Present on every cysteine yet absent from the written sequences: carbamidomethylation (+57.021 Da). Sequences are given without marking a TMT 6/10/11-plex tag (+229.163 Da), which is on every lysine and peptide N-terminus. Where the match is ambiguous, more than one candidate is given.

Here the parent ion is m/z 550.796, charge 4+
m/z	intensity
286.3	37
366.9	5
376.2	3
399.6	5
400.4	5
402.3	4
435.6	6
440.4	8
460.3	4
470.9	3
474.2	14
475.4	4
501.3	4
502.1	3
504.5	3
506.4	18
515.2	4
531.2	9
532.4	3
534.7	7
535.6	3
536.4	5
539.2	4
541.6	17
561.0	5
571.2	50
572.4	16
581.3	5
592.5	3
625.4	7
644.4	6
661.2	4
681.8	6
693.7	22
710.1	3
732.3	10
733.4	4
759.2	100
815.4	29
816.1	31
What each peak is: 286.3 (y(5) 2+); 474.2 (y(4)); 515.2 (b(3)); 571.2 (y(5)); 572.4 (y(5) iso1); 693.7 (b(11) 2+); 759.2 (b(12) 2+); 815.4 (y(7))
Call: GIDPPHVLTPEMIPPSDR (strong, 90%)
Formula: C95[13C]4H159N24[15N]O29S | Cleavages seen: 5 of 17 | Protein: Epidermal growth factor receptor substrate 15 (EPS15, P42566) | Species: Homo sapiens | Precursor neutral mass: 2199.155 Da | Stretches of unproven order: G1-D3, P4-E11, P15-R18

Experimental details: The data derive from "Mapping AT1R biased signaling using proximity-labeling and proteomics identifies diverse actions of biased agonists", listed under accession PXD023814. Species: Homo sapiens. Sample details: material: cells (streptavidin-enriched proximity-labeled proteins); genotype: doxycycline-inducible AT1R-APEX overexpression; extract: biotin-streptavidin enrichment; method: TMT multiplexed labeling, Orbitrap. The digesting enzyme was trypsin. The experiment used CID for fragmentation. Fragment m/z values are accurate only to about 0.5.